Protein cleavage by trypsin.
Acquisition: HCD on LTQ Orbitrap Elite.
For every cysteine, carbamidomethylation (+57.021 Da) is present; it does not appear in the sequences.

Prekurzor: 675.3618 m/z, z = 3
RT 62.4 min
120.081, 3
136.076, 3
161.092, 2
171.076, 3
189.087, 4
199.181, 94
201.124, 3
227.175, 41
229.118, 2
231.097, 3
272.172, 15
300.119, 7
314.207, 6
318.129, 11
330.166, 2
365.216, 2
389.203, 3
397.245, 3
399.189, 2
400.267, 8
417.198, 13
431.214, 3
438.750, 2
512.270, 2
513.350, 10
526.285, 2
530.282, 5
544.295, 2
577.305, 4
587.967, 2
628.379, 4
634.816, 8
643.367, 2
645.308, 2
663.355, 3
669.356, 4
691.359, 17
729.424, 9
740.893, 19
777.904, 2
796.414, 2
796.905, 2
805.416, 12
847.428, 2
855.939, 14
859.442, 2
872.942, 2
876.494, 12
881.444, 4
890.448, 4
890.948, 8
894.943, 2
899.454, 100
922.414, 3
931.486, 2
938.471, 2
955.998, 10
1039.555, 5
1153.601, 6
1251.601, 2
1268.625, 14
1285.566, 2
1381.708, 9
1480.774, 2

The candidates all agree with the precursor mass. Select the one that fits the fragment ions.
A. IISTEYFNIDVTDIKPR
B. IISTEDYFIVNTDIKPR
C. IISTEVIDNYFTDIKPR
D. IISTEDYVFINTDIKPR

C, sequence IISTEVIDNYFTDIKPR. Per candidate, the matched b and y ions number 15 for A, 15 for B, 25 for C and 15 for D.

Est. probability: 0.99
Peak annotations: {"272.17": "y2 +PR", "400.27": "y3 +K", "513.35": "y4 +I", "628.38": "y5 +D", "729.42": "y6 +T", "365.22": "y6++", "876.49": "y7 +F", "438.75": "y7++", "1039.56": "y8 +Y", "1153.60": "y9 +N", "577.31": "y9++", "1268.63": "y10 +D", "634.82": "y10++", "1381.71": "y11 +I", "691.36": "y11++", "1480.77": "y12 +V", "740.89": "y12++", "805.42": "y13++ +E", "855.94": "y14++ +T", "899.45": "y15++ +S", "956.00": "y16++ +I", "227.18": "b2 +II", "314.21": "b3 +S", "544.30": "b5 +TE", "643.37": "b6 +V", "1251.60": "y10-NH3", "796.41": "y13-H2O++", "796.91": "y13-NH3++", "847.43": "y14-NH3++", "890.45": "y15-H2O++", "890.95": "y15-NH3++", "397.25": "b4-H2O", "526.29": "b5-H2O", "199.18": "a2", "669.36": "parent-H2O+++", "161.09": "int ST-CO", "171.08": "int ST-H2O", "189.09": "int ST", "201.12": "int IS", "229.12": "int EV", "231.10": "int TE", "300.12": "int STE-H2O", "318.13": "int STE", "330.17": "int TEV", "417.20": "int STEV", "431.21": "int ISTE", "120.08": "Imm-F", "136.08": "Imm-Y"}